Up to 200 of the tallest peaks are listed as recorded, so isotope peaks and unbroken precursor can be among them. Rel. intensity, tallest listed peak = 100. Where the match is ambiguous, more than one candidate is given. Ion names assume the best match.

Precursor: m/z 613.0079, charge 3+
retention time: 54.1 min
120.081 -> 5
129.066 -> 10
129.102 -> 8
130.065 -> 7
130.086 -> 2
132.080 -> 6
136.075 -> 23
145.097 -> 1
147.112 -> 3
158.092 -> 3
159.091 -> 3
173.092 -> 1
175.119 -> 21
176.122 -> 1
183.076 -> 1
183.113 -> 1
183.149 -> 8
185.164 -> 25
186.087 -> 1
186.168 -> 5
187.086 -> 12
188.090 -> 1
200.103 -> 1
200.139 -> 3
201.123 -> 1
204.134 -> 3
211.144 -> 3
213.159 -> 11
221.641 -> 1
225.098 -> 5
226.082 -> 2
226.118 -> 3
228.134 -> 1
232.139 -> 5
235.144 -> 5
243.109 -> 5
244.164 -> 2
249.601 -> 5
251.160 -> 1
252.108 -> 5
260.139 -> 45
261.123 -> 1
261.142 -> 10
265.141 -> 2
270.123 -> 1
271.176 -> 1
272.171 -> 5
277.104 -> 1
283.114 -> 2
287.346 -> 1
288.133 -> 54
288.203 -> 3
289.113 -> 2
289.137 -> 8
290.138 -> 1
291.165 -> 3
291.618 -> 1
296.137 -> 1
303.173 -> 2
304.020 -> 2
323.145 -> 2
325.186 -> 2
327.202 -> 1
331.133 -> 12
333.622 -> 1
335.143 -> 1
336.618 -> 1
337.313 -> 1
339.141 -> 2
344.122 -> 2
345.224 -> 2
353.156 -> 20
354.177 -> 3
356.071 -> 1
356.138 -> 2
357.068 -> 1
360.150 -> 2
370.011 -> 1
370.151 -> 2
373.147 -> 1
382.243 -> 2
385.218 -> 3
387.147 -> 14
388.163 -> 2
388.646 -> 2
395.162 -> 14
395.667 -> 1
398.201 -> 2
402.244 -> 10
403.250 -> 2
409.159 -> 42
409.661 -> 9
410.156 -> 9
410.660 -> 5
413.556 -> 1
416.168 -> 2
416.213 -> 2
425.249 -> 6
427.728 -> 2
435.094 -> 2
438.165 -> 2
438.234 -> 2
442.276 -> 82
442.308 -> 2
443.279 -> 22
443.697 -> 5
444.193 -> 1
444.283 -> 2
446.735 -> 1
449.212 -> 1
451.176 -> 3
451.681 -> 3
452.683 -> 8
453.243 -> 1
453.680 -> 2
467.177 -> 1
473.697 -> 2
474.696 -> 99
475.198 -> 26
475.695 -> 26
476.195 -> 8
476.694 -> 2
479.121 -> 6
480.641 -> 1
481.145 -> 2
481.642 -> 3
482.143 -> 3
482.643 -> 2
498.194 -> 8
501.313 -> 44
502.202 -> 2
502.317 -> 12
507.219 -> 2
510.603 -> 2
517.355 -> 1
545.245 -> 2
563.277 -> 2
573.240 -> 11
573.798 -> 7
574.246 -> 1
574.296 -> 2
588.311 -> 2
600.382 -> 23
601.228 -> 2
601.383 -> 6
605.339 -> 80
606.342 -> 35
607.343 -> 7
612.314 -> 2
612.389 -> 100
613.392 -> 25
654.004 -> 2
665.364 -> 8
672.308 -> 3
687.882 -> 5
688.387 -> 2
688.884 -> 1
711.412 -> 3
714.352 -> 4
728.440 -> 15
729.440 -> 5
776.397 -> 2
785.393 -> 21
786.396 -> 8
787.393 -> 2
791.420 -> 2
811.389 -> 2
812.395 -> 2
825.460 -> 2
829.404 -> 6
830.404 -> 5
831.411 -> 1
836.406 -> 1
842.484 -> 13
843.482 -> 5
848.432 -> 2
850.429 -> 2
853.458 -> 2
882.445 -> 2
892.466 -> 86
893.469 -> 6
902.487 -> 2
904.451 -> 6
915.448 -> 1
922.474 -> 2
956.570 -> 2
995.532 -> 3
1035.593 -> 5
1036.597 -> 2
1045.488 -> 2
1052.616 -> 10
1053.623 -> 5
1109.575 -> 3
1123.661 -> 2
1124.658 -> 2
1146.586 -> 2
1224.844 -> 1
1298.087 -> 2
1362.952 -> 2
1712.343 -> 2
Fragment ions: 175.119: y1 +R; 288.203: y2 +L; 402.244: y3 +N; 501.313: y4 +V; 251.160: y4 2+; 600.382: y5 +V; 728.440: y6 +Q; 842.484: y7 +N; 1052.616: y9 +PL; 1123.661: y10 +A; 687.882: y12 2+ +HN; 213.159: b2 +IV; 714.352: b6; 785.393: b7 +A; 882.445: b8 +P; 995.532: b9 +L; 1109.575: b10 +N; 158.092: y1-NH3; 271.176: y2-NH3; 385.218: y3-NH3; 711.412: y6-NH3; 825.460: y7-NH3; 1035.593: y9-NH3; 853.458: y15-H2O 2+; 185.164: a2; 323.145: int HNA; 325.186: int PLN; 327.202: int QVV; 339.141: int SHN; 370.151: int YSH-H2O; 388.163: int YSH; 453.243: int PLNQ; 502.202: int YSHN; 136.075: Imm-Y; 176.122: y1 13C; 186.168: a2 13C; 403.250: y3 13C; 502.317: y4 13C; 601.383: y5 13C; 688.387: y12 2+ 13C; 688.884: y12 2+ 13C2; 729.440: y6 13C; 786.396: b7 13C; 787.393: b7 13C2; 843.482: y7 13C; 1036.597: y9-NH3 13C; 1053.623: y9 13C; 1124.658: y10 13C
Likeliest peptide: IVYSHNAPLNQVVNLR
Estimated confidence: almost certain
Theoretical neutral mass: 1836.0006 Da
Bonds covered: 12 of 15
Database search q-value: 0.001
Observed mass: 1836.002 Da

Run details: This sample is of Saccharomyces cerevisiae origin. Experimental condition: strain: BY4742 derivative; material: purified oligosaccharyltransferase complex; genotype: OST3 complex only (ost6 deletion, OST3 overexpression, OST4-1D4 tag); extract: tryptic peptides, EndoH deglycosylated. Digestion protease: trypsin. Data were collected with HCD fragmentation on Q Exactive.